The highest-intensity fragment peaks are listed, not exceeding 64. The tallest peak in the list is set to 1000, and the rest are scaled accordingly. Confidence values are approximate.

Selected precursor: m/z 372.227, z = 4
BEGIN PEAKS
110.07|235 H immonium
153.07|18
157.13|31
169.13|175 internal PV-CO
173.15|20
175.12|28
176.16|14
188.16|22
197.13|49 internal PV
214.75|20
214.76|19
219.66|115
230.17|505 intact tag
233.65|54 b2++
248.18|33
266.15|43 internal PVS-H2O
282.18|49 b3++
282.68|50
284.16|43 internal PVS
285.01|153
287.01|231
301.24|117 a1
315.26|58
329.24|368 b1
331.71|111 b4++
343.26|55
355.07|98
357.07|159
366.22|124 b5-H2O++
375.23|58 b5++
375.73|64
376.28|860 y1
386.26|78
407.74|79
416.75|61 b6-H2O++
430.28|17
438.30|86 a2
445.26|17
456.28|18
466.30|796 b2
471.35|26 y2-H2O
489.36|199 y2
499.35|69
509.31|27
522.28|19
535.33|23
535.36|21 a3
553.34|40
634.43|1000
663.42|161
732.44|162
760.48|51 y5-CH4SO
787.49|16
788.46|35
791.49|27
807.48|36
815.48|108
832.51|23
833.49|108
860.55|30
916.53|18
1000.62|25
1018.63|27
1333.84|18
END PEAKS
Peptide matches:
1. [TMT6plex]-VHPVSTM[Oxidation]IK[TMT6plex] (prob. 99%)
Formula: C61[13C]8H118N14[15N]2O17S
Bonds covered: 7 of 8
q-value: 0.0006
Species: Homo sapiens
Measured neutral mass: 1484.879 Da
Stretches of unproven order: T6-M7

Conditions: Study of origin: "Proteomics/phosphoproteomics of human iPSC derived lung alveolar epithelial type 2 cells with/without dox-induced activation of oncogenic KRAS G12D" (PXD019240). The biological material was derived from Homo sapiens. Recorded for this sample: strain: iPSC line with NKX2-1 GFP and SFTPC tdTomato reporters; material: iPSC-derived alveolar epithelial type 2 cells; genotype: doxycycline-inducible KRAS G12D in AAVS1; extract: whole proteome; tmt mix: doxycycline vs vehicle. The sample was digested using trypsin. MS instrument: Q Exactive HF-X. Note that fragments of known charge are reported as if singly charged.